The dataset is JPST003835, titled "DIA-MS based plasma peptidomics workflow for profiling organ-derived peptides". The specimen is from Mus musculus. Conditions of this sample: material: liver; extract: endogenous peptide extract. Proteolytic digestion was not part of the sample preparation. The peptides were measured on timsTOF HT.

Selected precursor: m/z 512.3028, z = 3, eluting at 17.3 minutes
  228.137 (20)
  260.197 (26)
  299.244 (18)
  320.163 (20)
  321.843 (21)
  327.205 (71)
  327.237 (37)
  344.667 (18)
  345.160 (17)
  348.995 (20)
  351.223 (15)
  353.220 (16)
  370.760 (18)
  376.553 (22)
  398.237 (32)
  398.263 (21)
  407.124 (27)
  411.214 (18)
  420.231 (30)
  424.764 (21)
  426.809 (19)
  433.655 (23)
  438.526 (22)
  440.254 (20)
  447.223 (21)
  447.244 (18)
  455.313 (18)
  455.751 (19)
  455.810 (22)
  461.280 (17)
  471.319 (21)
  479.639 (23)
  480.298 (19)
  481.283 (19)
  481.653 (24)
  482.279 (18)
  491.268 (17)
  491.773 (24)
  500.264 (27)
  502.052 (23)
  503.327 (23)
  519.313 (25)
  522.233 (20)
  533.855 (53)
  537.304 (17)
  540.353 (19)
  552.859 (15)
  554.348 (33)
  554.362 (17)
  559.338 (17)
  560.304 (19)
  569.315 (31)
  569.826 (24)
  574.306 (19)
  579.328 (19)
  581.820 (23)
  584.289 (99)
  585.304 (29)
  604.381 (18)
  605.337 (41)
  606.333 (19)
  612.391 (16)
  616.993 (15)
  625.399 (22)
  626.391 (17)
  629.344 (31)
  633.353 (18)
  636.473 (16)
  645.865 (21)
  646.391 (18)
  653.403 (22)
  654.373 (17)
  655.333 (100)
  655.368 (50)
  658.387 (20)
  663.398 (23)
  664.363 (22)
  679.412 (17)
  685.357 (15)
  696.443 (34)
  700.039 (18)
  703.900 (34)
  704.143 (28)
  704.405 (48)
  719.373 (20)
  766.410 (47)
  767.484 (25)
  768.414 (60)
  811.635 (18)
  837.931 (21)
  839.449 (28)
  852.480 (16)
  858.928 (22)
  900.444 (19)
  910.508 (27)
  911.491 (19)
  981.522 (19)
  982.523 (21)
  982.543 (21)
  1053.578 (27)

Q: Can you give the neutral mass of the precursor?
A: 1533.887 Da; that is (m/z − 1.00728) times 3.

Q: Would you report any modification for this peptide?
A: Negative.

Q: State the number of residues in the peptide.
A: Number of residues: 15.

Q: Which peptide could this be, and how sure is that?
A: KVVAGVAAALAHKYH (0.99)

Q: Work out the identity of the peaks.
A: 228.137 is int(VAG), 299.244 is a3, 327.205 is int(VVAG), 327.237 is b3, 420.231 is y7^2, 455.751 is y8^2, 491.268 is y9^2, 500.264 is int(AHKY), 554.362 is b6, 569.315 is y11^2, 584.289 is y4, 625.399 is b7, 654.373 is y13^2, 655.333 is y5, 679.412 is b8-NH3, 696.443 is b8, 703.900 is y14^2, 704.405 is y14^2+i, 767.484 is b9, 768.414 is y6, 839.449 is y7, 981.522 is y9, 982.523 is y9+i